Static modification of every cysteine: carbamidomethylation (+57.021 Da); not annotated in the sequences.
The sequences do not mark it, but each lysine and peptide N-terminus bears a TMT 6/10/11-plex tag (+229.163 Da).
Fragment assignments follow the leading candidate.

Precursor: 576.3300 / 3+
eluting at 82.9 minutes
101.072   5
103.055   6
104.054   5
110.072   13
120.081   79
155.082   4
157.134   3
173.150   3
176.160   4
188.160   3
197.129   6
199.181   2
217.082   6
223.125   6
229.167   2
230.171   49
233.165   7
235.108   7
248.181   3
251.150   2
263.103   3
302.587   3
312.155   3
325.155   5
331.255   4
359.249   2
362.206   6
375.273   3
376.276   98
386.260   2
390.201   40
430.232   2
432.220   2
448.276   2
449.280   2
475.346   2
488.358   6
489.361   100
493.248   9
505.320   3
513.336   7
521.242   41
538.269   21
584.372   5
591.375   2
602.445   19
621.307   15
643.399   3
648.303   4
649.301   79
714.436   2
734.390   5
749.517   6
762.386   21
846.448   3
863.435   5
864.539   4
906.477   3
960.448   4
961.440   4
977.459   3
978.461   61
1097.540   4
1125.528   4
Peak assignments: 101.072 imm. Q, 104.054 imm. M, 120.081 imm. F, 217.082 internal TD, 230.171 intact tag, 235.108 internal DF-CO, 263.103 internal DF, 359.249 y1-NH3, 362.206 a1, 376.276 y1, 390.201 b1, 489.361 y2, 493.248 a2, 521.242 b2, 602.445 y3, 621.307 a3, 649.301 b3, 734.390 a4, 749.517 y4, 762.386 b4, 863.435 b5, 864.539 y5, 960.448 b6-H2O, 961.440 b6-NH3, 978.461 b6, 1097.540 a7, 1125.528 b7
Best match: CMQLTDFILK
Match probability: 99%
PTMs: only the fixed ones; Elemental formula: C72[13C]8H133N15[15N]2O20S2; Precursor error: +6.8 ppm; Share of listed intensity explained: 81%; Backbone bonds with an ion: 9 of 9; Observed mass: 1725.968 Da

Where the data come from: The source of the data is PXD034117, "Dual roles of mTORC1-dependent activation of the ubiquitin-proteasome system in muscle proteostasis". Biological source: Mus musculus. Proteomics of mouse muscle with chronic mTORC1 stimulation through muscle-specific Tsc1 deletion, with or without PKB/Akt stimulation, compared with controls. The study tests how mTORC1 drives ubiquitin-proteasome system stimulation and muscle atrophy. Sample conditions: material: skeletal muscle. The digest was prepared with trypsin. Acquisition was done on Q Exactive HF.